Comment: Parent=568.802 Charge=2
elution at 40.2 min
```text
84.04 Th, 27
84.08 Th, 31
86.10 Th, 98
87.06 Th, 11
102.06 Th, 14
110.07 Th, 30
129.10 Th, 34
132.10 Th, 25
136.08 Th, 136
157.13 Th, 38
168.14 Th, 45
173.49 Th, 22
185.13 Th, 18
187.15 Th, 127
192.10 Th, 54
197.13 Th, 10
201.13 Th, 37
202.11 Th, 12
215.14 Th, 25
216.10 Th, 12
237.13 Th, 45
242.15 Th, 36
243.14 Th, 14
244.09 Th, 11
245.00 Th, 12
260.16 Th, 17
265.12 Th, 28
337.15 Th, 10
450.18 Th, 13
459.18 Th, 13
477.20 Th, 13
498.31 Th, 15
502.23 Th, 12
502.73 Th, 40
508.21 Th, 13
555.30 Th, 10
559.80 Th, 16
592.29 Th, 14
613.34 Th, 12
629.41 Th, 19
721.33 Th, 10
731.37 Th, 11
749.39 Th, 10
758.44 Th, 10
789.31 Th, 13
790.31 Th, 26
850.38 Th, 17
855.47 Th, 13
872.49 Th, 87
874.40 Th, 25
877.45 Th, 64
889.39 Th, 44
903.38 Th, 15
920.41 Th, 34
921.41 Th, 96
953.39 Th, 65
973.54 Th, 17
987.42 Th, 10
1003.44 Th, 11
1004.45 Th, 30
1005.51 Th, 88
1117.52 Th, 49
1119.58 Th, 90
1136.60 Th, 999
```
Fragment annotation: y1 (132.10); y2 (260.16); y5 (629.41); y6 (758.44); y7 (872.49); y8 (973.54); b2 (265.12); b4 (508.21); b6 (749.39); b7 (877.45); b8 (1005.51); y2-H2O (242.15); y2-NH3 (243.14); y7-NH3 (855.47); b6-H2O (731.37); a2 (237.13); p-H2O^2 (559.80); p (1136.60); KLQQ internal (498.31); E-H2O immonium (84.04); K-NH3 immonium (84.08); L/I immonium (86.10); N immonium (87.06); E immonium (102.06); Y immonium (136.08)
Call: YTNEKLQQL
Confidence in the match: near certain, 99%
Elemental formula: C50H81N13O17
Explained intensity: 61%
Apparently also in the isolation window: ALCEENM[+15.9949]RGV (2+, m/z 569.26): b2 (185.13); y5 (592.29); y6 (721.33); y7 (850.38); y8 (953.39)

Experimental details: The sample was sourced from Homo sapiens. Experimental condition: run type: fraction series; strain: SK-N-MC expressing HLA-A*02:01; material: cells; health: Ewing sarcoma; treatment: untreated; extract: HLA class I peptides (bb7.2 immunoprecipitation); fraction: 5. No protease step here; the peptides were measured undigested. Source instrument: Orbitrap Fusion.